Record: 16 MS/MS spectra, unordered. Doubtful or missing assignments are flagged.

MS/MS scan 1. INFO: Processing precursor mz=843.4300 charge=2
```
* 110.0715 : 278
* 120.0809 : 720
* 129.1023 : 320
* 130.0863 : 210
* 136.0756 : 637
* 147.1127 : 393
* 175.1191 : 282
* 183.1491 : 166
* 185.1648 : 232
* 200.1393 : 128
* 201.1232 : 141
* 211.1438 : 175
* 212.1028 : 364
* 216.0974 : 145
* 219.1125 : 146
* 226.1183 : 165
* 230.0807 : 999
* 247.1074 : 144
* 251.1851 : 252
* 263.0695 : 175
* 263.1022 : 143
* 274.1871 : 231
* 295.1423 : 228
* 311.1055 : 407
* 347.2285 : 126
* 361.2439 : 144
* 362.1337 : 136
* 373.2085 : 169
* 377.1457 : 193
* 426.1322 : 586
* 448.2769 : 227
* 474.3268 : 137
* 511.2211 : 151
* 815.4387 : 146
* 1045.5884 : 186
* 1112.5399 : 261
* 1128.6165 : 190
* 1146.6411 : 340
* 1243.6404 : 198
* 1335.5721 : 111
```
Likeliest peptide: YM(ox)DITSENLQLTLK with an M+1 precursor - 0.99
Theoretical neutral mass: 1683.8389 Da
Bond coverage: 7 of 13
Precursor neutral mass: 1684.845 Da (M+1 peak)
Residues whose order the peaks leave open: Y1-M2, S6-Q10, T12-L13
Peak identities:
- 136.0756: Imm-Y
- 426.1322: b3
- 311.1055: b2
- 147.1127: y1
- 1146.6411: y10
- 129.1023: y1-H2O
- 130.0863: y1-NH3
- 1128.6165: y10-H2O
- 1045.5884: y9
- 361.2439: y3
- 247.1074: b2-CH4SO
- 474.3268: y4
- 362.1337: b3-CH4SO

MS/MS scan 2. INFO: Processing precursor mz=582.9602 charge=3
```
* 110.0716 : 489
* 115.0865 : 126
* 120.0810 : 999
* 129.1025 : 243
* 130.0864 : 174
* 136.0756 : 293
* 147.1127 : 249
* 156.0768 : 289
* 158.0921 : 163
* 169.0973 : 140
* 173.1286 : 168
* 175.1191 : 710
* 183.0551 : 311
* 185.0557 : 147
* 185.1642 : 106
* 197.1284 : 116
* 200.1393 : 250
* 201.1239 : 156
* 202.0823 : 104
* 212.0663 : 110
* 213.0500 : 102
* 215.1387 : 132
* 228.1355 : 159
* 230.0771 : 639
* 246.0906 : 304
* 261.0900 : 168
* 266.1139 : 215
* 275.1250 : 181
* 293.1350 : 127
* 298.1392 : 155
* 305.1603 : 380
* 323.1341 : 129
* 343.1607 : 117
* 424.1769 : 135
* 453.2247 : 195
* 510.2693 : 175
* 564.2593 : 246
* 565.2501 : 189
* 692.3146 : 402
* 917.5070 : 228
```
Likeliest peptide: DNIMNIEPAILVMHH - 0.90
Theoretical neutral mass: 1745.8593 Da
Bond coverage: 6 of 14
Precursor neutral mass: 1745.859 Da
Residues whose order the peaks leave open: D1-N2, M4-E7, P8-V12
Peak identities:
- 230.0771: b2
- 110.0716: Imm-H
- 156.0768: y1
- 917.5070: y8
- 275.1250: y2-H2O
- 298.1392: EPA internal
- 424.1769: y3
- 293.1350: y2
- 343.1607: b3
- 212.0663: b2-H2O
- 202.0823: a2
- 213.0500: b2-NH3

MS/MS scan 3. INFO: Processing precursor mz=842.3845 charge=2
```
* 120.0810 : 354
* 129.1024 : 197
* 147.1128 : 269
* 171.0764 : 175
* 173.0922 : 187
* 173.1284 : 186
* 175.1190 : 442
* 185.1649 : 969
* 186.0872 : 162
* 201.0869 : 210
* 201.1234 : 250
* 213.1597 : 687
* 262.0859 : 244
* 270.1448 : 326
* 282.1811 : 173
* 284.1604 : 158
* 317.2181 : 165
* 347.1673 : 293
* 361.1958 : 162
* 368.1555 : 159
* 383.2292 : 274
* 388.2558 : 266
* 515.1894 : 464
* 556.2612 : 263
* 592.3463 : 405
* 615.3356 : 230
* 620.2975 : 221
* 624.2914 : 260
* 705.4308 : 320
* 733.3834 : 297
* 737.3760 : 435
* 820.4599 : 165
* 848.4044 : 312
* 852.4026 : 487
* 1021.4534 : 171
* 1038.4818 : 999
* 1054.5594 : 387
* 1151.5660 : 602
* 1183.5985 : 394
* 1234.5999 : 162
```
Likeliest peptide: EAANM(ox)LWDIC(cam)VW(kyn)R - 0.40 / EAANM(ox)LW(kyn)DIC(cam)VWR - 0.25
Precursor neutral mass: 1682.754 Da
Peak identities for the first candidate:
- 1038.4818: y7
- 1151.5660: y8
- 852.4026: y6
- 515.1894: b5-H2O
- 175.1190: y1
- 737.3760: y5
- 624.2914: y4
- 201.0869: b2
- 173.0922: a2
- 1021.4534: y7-NH3
- 1234.5999: y9-CH4SO
- 368.1555: b4-H2O

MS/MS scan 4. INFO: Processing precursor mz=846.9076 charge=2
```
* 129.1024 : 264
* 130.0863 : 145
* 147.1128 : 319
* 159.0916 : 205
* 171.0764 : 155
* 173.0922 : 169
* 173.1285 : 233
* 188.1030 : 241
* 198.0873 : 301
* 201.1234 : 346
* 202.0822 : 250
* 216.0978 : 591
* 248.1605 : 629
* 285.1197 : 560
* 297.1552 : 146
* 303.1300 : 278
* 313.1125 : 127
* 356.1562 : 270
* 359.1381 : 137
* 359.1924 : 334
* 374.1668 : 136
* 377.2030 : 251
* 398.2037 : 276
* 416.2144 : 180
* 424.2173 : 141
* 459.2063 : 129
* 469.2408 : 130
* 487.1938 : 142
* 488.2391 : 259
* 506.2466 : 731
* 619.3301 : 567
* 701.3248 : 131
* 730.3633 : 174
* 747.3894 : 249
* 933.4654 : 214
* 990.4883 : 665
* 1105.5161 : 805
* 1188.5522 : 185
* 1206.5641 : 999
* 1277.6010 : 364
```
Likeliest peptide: LSNTATN(deam)GWQIEETK - 0.99
Theoretical neutral mass: 1691.8002 Da
Bond coverage: 12 of 14
Precursor neutral mass: 1691.801 Da
Residues whose order the peaks leave open: L1-S2, N3-T4
Peak identities:
- 1206.5641: y10
- 1105.5161: y9
- 506.2466: y4
- 990.4883: y8
- 248.1605: y2
- 216.0978: NT internal
- 619.3301: y5
- 285.1197: SNT-H2O internal
- 1277.6010: y11
- 201.1234: b2
- 359.1924: y3-H2O
- 147.1128: y1
- 198.0873: NT-H2O internal
- 303.1300: SNT internal
- 398.2037: b4-H2O
- 129.1024: y1-H2O
- 488.2391: y4-H2O
- 377.2030: y3
- 202.0822: SN internal
- 747.3894: y6
- 188.1030: NT-CO internal
- 173.1285: a2
- 933.4654: y7
- 159.0916: Imm-W
- 1188.5522: y10-H2O
- 416.2144: b4
- 730.3633: y6-NH3
- 173.0922: TA internal
- 297.1552: b3-H2O
- 130.0863: y1-NH3
- 487.1938: N(deam)GWQ internal
- 359.1381: N(deam)GW internal
- 374.1668: SNTA internal
- 469.2408: b5-H2O

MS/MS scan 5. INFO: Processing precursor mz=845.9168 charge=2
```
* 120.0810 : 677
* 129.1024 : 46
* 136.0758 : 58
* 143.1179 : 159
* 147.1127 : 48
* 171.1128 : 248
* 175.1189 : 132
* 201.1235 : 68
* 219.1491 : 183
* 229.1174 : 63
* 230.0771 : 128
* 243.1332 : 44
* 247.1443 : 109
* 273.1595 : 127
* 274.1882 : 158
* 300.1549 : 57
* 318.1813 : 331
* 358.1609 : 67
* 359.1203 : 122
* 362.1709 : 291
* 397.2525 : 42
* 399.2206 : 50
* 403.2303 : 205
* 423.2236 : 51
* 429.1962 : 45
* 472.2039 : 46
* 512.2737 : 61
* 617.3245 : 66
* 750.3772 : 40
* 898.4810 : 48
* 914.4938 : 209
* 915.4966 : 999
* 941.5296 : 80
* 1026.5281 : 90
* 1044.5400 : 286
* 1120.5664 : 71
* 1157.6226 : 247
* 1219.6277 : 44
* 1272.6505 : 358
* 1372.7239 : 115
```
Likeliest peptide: NN(deam)ELVELQNNVFEK - 0.50 / N(deam)NELVELQNNVFEK - 0.40
Precursor neutral mass: 1689.819 Da
Peak identities for the first candidate:
- 120.0810: Imm-F
- 230.0771: b2
- 359.1203: b3
- 1120.5664: y9
- 423.2236: y3
- 147.1127: y1
- 129.1024: y1-H2O
- 472.2039: b4
- 1219.6277: y10
- 750.3772: y6

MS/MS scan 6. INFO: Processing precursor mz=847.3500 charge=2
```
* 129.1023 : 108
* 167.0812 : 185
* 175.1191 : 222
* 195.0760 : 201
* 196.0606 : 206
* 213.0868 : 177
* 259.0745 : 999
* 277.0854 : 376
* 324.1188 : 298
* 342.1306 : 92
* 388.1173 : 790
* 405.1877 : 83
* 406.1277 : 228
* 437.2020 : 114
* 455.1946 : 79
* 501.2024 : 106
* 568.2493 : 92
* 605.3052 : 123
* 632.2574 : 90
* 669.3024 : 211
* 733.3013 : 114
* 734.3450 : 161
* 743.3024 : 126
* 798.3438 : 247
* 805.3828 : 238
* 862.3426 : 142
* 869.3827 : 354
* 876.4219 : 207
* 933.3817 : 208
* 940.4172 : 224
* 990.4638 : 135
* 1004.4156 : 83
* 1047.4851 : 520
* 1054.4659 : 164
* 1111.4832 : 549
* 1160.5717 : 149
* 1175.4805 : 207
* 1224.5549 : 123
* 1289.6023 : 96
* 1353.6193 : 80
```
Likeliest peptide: EM(ox)ELGNAAETYM(diox)MR - 0.40 / EM(ox)ELGNAAETYMM(diox)R - 0.40
Precursor neutral mass: 1692.685 Da
Peak identities for the first candidate:
- 259.0745: b2-H2O
- 388.1173: b3-H2O
- 277.0854: b2
- 406.1277: b3
- 175.1191: y1
- 933.3817: y7
- 1175.4805: y10
- 213.0868: b2-CH4SO
- 862.3426: y6
- 743.3024: b7-H2O
- 733.3013: y5
- 501.2024: b4-H2O
- 342.1306: b3-CH4SO
- 632.2574: y4
- 1004.4156: y8

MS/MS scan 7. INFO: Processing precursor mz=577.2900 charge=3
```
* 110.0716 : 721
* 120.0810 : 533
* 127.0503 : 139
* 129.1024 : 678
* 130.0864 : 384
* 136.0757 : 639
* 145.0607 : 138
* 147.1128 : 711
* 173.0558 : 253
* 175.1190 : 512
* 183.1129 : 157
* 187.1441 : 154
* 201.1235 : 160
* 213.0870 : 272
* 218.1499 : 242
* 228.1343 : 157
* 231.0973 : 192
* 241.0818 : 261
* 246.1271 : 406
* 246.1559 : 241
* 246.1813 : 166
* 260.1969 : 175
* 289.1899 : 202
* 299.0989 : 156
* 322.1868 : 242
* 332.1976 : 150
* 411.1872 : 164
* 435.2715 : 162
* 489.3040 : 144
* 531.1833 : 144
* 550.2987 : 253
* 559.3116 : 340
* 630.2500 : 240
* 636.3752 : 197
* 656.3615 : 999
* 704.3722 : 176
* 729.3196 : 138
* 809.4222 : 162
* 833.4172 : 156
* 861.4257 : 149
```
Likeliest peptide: YDDHVVTEIPPSEVK with an M+2 precursor - 0.99
Theoretical neutral mass: 1726.8414 Da
Bond coverage: 7 of 14
Precursor neutral mass: 1728.848 Da (M+2 peak)
Residues whose order the peaks leave open: Y1-H4, T7-I9, P11-E13
Peak identities:
- 656.3615: y6
- 110.0716: Imm-H
- 147.1128: y1
- 129.1024: y1-H2O
- 136.0757: Imm-Y
- 130.0864: y1-NH3
- 559.3116: y5
- 630.2500: b5
- 246.1813: y2
- 411.1872: PPSE internal
- 531.1833: b4
- 729.3196: b6

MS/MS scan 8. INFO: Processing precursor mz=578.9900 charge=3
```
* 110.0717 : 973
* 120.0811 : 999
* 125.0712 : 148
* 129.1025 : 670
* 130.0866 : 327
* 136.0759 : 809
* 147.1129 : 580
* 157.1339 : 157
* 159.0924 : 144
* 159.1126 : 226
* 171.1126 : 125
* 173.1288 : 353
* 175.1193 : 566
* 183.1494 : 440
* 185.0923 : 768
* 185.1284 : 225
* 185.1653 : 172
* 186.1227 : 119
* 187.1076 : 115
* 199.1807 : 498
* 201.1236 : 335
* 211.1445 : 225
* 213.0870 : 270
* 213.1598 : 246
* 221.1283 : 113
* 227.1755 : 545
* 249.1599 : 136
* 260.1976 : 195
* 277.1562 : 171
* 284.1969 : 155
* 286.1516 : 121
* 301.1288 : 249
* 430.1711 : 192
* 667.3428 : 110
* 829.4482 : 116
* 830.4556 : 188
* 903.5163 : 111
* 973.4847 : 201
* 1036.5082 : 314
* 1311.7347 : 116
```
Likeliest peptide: DPPILSAHSNTDILLK with an M+1 precursor - 0.80
Precursor neutral mass: 1733.948 Da (M+1 peak)
Peak identities:
- 110.0717: Imm-H
- 185.0923: a2
- 129.1025: y1-H2O
- 147.1129: y1
- 130.0866: y1-NH3
- 213.0870: b2
- 260.1976: y2
- 1311.7347: y12
- 903.5163: y8

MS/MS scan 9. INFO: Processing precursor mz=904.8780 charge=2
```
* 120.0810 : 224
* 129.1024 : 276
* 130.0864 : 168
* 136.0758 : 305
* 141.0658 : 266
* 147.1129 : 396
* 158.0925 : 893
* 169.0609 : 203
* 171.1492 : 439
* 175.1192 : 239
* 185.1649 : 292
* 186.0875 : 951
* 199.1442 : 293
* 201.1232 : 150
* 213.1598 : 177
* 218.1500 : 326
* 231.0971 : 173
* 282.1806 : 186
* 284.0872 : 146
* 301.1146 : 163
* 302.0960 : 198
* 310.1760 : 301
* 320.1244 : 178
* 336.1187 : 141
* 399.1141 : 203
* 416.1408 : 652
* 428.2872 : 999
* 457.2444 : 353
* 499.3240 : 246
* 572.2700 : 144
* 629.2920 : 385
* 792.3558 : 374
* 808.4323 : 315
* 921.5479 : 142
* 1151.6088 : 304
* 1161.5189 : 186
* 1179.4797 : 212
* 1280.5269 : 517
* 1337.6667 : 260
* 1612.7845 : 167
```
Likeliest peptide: NADDITQ(deam)EEYGDFYK - 0.95
Theoretical neutral mass: 1807.7425 Da
Bond coverage: 11 of 14
Precursor neutral mass: 1807.741 Da
Residues whose order the peaks leave open: N1-A2, Q7-E9
Peak identities:
- 186.0875: b2
- 158.0925: a2
- 416.1408: b4
- 1280.5269: y10
- 147.1129: y1
- 629.2920: y5
- 792.3558: y6
- 457.2444: y3
- 136.0758: Imm-Y
- 310.1760: y2
- 129.1024: y1-H2O
- 120.0810: Imm-F
- 1179.4797: y9
- 169.0609: b2-NH3
- 399.1141: b4-NH3
- 302.0960: ADD internal
- 320.1244: GDF internal
- 231.0971: TQ(deam) internal
- 130.0864: y1-NH3
- 301.1146: b3
- 284.0872: b3-NH3
- 572.2700: y4
- 336.1187: YGD internal

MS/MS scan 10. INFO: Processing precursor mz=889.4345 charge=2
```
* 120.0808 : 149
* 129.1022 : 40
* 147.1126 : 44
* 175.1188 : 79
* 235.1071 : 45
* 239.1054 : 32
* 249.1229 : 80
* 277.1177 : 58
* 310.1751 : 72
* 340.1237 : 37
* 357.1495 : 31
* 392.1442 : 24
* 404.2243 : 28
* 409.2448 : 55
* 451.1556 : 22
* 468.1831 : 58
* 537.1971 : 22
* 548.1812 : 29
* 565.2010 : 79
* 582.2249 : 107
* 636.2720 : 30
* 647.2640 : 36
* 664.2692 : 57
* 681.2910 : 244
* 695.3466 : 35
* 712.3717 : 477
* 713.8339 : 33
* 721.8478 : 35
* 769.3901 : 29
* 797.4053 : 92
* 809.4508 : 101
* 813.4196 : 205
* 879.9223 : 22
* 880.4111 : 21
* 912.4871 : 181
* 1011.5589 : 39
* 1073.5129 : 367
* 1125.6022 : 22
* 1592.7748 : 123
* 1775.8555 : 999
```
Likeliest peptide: SFVPPVRDEESETQR with an M+2 precursor - 0.50
Precursor neutral mass: 1776.854 Da (M+2 peak)
Peak identities:
- 1775.8555: prec
- 120.0808: Imm-F
- 175.1188: y1
- 235.1071: b2
- 721.8478: y12 2+
- 404.2243: y3
- 879.9223: prec-NH3 2+

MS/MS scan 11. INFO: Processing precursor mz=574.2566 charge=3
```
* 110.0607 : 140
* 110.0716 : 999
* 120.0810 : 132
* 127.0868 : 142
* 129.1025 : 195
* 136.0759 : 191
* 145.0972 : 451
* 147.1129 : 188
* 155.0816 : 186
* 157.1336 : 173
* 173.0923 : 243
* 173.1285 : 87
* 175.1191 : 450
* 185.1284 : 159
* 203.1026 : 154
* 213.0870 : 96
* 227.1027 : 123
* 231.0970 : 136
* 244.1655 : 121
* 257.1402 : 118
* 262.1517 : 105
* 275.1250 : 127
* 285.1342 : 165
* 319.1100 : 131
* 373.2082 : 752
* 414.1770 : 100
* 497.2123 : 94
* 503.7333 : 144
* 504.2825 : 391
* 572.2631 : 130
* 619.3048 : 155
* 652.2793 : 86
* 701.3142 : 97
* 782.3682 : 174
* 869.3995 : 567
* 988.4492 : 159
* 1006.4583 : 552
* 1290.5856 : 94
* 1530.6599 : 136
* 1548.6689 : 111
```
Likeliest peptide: ATEEFHHSYDSLER - 0.99
Theoretical neutral mass: 1719.7489 Da
Bond coverage: 9 of 13
Precursor neutral mass: 1719.748 Da
Residues whose order the peaks leave open: A1-T2, S11-E13
Peak identities:
- 110.0716: Imm-H
- 869.3995: y7
- 1006.4583: y8
- 145.0972: a2
- 175.1191: y1
- 504.2825: y4
- 173.0923: b2
- 136.0759: Imm-Y
- 155.0816: b2-H2O
- 782.3682: y6
- 285.1342: FH internal
- 988.4492: y8-H2O
- 619.3048: y5
- 203.1026: TE-CO internal
- 503.7333: y8 2+
- 231.0970: TE internal
- 1530.6599: y12-H2O
- 120.0810: Imm-F
- 572.2631: y9 2+
- 275.1250: HH internal
- 257.1402: FH-CO internal
- 1548.6689: y12
- 414.1770: EFH internal
- 701.3142: y11-H2O 2+
- 213.0870: TE-H2O internal
- 1290.5856: y10

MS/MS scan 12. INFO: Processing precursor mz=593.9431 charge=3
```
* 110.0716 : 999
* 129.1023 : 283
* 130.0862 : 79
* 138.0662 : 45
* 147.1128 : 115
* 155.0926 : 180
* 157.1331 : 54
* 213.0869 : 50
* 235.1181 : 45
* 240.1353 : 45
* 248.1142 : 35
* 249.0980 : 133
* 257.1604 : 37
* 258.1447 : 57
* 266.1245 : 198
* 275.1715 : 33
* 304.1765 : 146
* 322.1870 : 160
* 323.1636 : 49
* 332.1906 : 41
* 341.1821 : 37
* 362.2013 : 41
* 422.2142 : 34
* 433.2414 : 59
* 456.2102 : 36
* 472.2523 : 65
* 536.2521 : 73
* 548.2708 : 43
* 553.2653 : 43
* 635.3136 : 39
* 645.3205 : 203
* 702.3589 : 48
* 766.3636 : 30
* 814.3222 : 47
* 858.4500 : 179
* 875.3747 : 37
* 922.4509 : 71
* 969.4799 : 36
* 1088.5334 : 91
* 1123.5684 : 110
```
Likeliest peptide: ALHPDKN(deam)QDDPDASQK - 0.80 / ALHPDKNQ(deam)DDPDASQK - 0.05
Precursor neutral mass: 1778.807 Da
Peak identities for the first candidate:
- 110.0716: Imm-H
- 129.1023: y1-H2O
- 645.3205: y6
- 266.1245: y5-NH3 2+
- 322.1870: b3
- 304.1765: b3-H2O
- 147.1128: y1
- 130.0862: y1-NH3
- 433.2414: y4
- 258.1447: y2-NH3
- 157.1331: a2
- 213.0869: PD internal
- 323.1636: y6 2+
- 235.1181: HP internal
- 548.2708: y5
- 362.2013: y3
- 875.3747: y8
- 257.1604: y2-H2O
- 341.1821: PDK internal
- 456.2102: PDKN(deam) internal
- 275.1715: y2

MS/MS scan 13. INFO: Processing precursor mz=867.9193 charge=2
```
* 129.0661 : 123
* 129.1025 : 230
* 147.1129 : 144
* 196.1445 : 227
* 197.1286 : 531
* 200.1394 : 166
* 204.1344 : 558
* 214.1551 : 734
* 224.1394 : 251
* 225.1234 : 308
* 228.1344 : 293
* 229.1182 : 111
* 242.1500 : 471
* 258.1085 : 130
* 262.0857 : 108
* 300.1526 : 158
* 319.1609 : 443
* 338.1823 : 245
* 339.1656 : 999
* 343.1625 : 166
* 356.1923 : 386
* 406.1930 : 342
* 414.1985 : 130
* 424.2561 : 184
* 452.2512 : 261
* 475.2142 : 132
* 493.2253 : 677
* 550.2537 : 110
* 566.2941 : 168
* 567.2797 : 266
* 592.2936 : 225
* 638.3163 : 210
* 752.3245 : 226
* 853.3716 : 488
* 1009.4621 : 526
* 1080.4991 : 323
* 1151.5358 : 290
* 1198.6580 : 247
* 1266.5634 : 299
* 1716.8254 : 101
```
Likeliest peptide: QLNLDAAGVTC(cam)VSSN(deam)GK - 0.99
Theoretical neutral mass: 1733.8254 Da
Bond coverage: 14 of 16
Precursor neutral mass: 1733.824 Da
Residues whose order the peaks leave open: Q1-L2, G8-V9
Peak identities:
- 339.1656: b3-NH3
- 214.1551: a2
- 493.2253: y5
- 204.1344: y2
- 1009.4621: y10
- 853.3716: y8
- 242.1500: b2
- 319.1609: y3
- 356.1923: b3
- 406.1930: y4
- 1080.4991: y11
- 225.1234: b2-NH3
- 1266.5634: y13
- 228.1344: LN internal
- 1151.5358: y12
- 567.2797: b5-NH3
- 452.2512: b4-NH3
- 224.1394: b2-H2O
- 338.1823: b3-H2O
- 129.1025: y1-H2O
- 752.3245: y7
- 592.2936: y6
- 638.3163: b6-NH3
- 566.2941: b5-H2O
- 343.1625: NLD internal
- 200.1394: LN-CO internal
- 147.1129: y1
- 475.2142: y5-H2O
- 414.1985: NLDA internal
- 258.1085: DAA internal
- 129.0661: AG internal
- 229.1182: LD internal
- 262.0857: TC(cam) internal

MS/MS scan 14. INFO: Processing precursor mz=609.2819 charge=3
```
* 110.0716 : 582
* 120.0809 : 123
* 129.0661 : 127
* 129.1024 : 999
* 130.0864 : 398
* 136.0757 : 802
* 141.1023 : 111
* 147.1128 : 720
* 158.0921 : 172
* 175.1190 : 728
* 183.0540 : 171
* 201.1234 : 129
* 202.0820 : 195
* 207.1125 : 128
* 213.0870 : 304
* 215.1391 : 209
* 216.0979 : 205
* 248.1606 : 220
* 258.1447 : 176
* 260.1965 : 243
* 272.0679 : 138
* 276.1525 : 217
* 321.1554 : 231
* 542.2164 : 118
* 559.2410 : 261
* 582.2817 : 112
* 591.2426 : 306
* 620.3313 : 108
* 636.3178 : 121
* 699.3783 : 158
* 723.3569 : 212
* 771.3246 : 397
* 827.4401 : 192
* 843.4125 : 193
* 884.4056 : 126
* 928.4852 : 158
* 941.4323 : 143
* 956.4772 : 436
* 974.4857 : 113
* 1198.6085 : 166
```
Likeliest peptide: KN(deam)NSNPDLAM(ox)SSSDVTK with an M+1 precursor - 0.25 / KNN(deam)SNPDLAM(ox)SSSDVTK with an M+1 precursor - 0.25 / KNNSN(deam)PDLAM(ox)SSSDVTK with an M+1 precursor - 0.20
Precursor neutral mass: 1824.824 Da (M+1 peak)
Peak identities for the first candidate:
- 129.1024: y1-H2O
- 147.1128: y1
- 130.0864: y1-NH3
- 771.3246: b7
- 559.2410: b5
- 248.1606: y2
- 723.3569: y7
- 941.4323: y9
- 884.4056: b8
- 636.3178: y6
- 542.2164: b5-NH3

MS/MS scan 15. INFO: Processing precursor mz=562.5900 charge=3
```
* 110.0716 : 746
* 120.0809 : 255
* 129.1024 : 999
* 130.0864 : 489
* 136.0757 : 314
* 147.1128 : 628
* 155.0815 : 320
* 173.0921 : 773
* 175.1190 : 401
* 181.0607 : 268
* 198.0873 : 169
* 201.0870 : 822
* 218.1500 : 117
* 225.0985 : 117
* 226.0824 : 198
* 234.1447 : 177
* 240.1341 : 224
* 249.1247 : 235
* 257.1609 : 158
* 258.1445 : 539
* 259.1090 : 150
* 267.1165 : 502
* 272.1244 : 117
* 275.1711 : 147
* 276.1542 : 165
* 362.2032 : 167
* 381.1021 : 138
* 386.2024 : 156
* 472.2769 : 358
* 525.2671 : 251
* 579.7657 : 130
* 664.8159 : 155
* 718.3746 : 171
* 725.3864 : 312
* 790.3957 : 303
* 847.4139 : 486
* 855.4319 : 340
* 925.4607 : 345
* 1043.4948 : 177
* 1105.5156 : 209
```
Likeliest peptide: QNN(deam)GLDGMHNTVEQK - 0.90
Theoretical neutral mass: 1684.7475 Da
Bond coverage: 7 of 14
Precursor neutral mass: 1684.748 Da
Residues whose order the peaks leave open: Q1-N3, G4-L5, G7-M8, N10-E13
Peak identities:
- 129.1024: y1-H2O
- 110.0716: Imm-H
- 147.1128: y1
- 258.1445: y2-NH3
- 130.0864: y1-NH3
- 855.4319: y7
- 226.0824: b2-NH3
- 1043.4948: y9
- 718.3746: y6
- 257.1609: y2-H2O
- 386.2024: y3-H2O
- 664.8159: y12 2+
- 275.1711: y2
- 579.7657: y10 2+
- 225.0985: b2-H2O

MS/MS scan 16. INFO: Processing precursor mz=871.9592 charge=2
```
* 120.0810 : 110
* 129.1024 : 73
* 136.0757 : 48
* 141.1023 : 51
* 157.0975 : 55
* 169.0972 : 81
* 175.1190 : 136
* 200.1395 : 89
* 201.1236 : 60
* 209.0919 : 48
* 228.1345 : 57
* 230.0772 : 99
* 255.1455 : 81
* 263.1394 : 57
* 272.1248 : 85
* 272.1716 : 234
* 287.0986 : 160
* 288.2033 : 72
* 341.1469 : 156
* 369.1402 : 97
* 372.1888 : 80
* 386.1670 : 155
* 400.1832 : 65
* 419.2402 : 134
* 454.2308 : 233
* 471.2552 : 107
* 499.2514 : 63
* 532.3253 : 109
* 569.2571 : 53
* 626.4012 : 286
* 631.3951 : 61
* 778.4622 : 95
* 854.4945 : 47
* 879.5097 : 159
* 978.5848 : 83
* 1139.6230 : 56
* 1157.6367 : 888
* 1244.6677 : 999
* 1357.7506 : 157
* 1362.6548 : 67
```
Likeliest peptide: none found
Precursor neutral mass: 1741.904 Da

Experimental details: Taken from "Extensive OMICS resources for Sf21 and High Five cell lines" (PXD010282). The study's record names Spodoptera frugiperda and Trichoplusia ni. Digestion enzyme: trypsin. Fragment peaks have been charge-reduced to 1+ wherever their charge could be determined.